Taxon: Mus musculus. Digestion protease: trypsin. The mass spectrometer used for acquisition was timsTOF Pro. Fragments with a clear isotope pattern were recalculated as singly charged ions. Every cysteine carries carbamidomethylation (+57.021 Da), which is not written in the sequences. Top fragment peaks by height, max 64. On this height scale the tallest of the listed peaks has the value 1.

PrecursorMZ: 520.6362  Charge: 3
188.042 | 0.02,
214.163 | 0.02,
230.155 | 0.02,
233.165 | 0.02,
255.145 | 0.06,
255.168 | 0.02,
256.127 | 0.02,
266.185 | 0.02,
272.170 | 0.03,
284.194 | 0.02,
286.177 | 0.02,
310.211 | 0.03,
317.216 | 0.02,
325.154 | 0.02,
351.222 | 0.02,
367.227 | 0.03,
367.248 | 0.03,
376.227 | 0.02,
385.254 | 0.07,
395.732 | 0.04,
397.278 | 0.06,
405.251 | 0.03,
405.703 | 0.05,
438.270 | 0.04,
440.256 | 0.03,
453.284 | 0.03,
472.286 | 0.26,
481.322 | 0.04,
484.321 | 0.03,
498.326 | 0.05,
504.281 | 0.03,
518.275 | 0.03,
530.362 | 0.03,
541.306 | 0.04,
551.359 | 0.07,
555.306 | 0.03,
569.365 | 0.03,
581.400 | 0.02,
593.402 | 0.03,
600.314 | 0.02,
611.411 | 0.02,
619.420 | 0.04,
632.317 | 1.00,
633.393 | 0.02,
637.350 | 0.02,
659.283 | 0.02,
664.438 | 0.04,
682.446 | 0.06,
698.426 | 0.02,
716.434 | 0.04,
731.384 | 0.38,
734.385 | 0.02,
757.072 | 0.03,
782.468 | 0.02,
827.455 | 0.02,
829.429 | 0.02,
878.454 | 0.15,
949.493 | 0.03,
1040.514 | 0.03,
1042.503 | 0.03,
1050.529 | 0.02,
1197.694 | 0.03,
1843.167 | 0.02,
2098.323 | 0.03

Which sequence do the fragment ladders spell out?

The precursor, m/z 520.6362 with charge state 3+, has neutral mass 1558.887 Da.

y series, read from the C-terminus, beginning at water plus a proton (19.018):
y2 272.170: +253.152 = a gap that may be P + R (this step gives no order)
y3 385.254: +113.084 = L/I
y4 472.286: +87.032 = S
y5 632.317: +160.031 = C(+57.02)
y6 731.384: +99.067 = V
y7 878.454: +147.070 = F
y8 949.493: +71.039 = A
y9 1050.529: +101.036 = T
What remains between the final y ion and the whole peptide (MH+)? 509.37 = a gap, left open

Stepping through the b ions from the N-terminus, beginning from a proton (1.007):
b(n) 284.194: +283.187 = a gap, left open
b(n) 397.278: +113.084 = L/I
b(n) 611.411: +214.133 = a gap that may be L/I + T (this step gives no order)
b(n) 682.446: +71.035 = A

Across the two ladders, b 397.278 to the complement of y 1050.529: 113.09 = L/I

These singly charged ions give only part of the sequence: <283.187>LLTAFVCSL<253.152>. Read L as L or I.

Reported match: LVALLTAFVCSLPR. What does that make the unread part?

Gap 283.187 -> LVA (283.190)
Gap 253.152 -> PR (253.154)
Its calculated mass is 1558.891 Da, and the precursor gives 1558.887.

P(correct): 99%
Explained peaks:
- 255.145: y2-NH3
- 266.185: b3-H2O
- 272.170: y2
- 284.194: b3
- 286.177: internal LTA
- 385.254: y3
- 397.278: b4
- 472.286: y4
- 593.402: b6-H2O
- 611.411: b6
- 632.317: y5
- 664.438: b7-H2O
- 682.446: b7
- 731.384: y6
- 878.454: y7
- 949.493: y8
- 1050.529: y9